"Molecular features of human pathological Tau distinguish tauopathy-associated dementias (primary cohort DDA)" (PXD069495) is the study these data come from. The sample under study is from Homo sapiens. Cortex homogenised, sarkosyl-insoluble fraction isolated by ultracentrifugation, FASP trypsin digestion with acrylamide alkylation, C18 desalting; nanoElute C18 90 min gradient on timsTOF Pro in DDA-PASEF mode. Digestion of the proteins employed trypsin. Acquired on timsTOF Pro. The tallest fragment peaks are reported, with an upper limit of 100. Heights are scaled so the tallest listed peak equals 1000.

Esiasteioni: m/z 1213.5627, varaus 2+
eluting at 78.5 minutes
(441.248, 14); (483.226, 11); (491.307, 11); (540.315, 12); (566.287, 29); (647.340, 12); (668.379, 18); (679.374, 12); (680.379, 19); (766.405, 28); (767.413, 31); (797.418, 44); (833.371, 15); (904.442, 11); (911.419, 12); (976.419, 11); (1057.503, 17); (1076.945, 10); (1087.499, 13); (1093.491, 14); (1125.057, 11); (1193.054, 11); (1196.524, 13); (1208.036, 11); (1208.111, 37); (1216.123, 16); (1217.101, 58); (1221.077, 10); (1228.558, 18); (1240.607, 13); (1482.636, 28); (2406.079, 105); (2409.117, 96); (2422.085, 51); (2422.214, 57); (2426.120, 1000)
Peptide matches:
1) LQAQVQEFDENDGWSLNTFGK [0.90]
Calculated monoisotopic mass: 2425.1186 Da
Mass error: -3.2 ppm
Intensity explained: 63%
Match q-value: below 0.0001
Residues the ladder does not order: L1-Q4, D9-W14, N17-K21
Peak annotations: 441.248 is b4+; 540.315 is b5+; 566.287 is y5+; 668.379 is b6+; 679.374 is y6+; 766.405 is y7+; 797.418 is b7+; 1482.636 is y13+; 2426.120 is p+